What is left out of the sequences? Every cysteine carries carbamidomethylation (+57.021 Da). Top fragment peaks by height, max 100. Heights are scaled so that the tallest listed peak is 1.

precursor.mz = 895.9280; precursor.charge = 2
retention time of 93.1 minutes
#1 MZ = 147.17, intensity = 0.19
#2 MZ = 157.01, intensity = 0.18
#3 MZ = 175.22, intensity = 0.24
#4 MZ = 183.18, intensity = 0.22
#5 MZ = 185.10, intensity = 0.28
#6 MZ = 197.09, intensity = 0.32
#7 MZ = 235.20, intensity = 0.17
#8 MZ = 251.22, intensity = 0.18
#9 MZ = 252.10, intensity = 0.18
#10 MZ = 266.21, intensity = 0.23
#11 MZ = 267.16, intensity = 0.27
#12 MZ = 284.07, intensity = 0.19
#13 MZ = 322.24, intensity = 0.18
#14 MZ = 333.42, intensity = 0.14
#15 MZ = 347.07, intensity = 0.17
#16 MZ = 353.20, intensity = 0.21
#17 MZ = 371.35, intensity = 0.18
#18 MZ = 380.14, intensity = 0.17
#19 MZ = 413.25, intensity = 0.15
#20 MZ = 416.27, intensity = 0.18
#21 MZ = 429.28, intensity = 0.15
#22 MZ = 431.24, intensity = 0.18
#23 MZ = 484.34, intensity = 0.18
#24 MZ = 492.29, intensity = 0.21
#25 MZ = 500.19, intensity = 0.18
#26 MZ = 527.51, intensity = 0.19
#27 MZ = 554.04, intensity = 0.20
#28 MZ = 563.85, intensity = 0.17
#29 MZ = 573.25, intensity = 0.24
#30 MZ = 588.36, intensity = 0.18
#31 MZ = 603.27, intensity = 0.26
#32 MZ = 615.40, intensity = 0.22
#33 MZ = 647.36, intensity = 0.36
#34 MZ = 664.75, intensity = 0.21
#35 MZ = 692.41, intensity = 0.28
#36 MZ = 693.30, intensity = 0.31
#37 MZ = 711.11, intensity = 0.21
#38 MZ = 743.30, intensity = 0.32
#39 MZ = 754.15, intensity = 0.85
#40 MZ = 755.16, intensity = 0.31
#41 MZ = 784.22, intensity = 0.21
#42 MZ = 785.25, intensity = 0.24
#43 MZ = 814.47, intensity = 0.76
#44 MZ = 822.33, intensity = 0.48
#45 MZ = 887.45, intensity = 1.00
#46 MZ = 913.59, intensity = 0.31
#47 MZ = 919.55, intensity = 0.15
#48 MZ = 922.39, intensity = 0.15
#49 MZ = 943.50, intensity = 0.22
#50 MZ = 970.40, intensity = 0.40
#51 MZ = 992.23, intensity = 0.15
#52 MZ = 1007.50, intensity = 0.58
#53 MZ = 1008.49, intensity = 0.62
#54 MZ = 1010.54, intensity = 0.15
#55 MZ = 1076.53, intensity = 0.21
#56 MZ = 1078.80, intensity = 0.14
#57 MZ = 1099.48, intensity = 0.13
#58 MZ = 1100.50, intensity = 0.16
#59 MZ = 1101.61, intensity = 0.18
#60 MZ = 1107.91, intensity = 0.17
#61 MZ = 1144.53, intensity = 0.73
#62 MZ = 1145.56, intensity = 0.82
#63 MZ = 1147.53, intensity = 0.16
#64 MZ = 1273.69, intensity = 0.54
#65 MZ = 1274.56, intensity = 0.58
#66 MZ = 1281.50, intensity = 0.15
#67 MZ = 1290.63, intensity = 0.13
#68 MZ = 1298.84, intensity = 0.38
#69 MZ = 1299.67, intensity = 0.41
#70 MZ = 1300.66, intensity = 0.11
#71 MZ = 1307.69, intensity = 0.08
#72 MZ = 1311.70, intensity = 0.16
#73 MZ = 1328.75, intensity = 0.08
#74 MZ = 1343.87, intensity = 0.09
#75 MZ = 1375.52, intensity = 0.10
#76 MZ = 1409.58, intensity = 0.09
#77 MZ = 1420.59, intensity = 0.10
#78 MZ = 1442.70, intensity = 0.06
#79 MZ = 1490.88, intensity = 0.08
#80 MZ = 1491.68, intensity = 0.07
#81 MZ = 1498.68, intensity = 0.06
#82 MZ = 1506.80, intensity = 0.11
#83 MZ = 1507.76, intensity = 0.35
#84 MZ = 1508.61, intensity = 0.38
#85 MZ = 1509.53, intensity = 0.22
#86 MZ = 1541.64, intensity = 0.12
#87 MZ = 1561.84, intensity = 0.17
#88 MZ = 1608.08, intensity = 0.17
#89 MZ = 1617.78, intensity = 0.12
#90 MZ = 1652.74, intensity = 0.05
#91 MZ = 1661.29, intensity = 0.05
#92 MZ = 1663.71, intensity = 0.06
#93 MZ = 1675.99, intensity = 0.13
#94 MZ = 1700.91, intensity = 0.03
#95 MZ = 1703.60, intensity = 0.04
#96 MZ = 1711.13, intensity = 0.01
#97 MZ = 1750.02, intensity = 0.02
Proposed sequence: SPVSFEHWEAEVAFR [very high]
PTMs: none; Chemical formula: C83H115N21O24; Calculated mass: 1789.8424 Da; Bond coverage: 11 of 14; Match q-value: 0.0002; Organism: Danio rerio
Assigned peaks:
y9	1144.53
y8	1007.50
y10	1273.69
b11	1299.67
b8	970.40
y12 13C	1508.61
b6	647.36
y12	1507.76
b2	185.10
y6	692.41
y1	175.22
b3-H2O	266.21
y11(2+)	711.11
y4	492.29
b4-H2O	353.20
b3	284.07
b4	371.35
y2	322.24
b5-H2O	500.19
b11-H2O	1281.50
b9	1099.48
b11 13C	1300.66
y11	1420.59

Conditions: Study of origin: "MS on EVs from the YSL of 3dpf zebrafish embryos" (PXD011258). The sample was taken from Danio rerio. Embryos dissociated with collagenase I; exosomes isolated from supernatant by ultracentrifugation; GFP-trap enrichment; nanoLC C18 100 min gradient on Orbitrap Fusion, HCD with ion trap MS2. Proteolysis: trypsin. The measurements used LTQ Orbitrap as the mass spectrometer and HCD for fragmentation. Fragment tolerance: 0.5 m/z.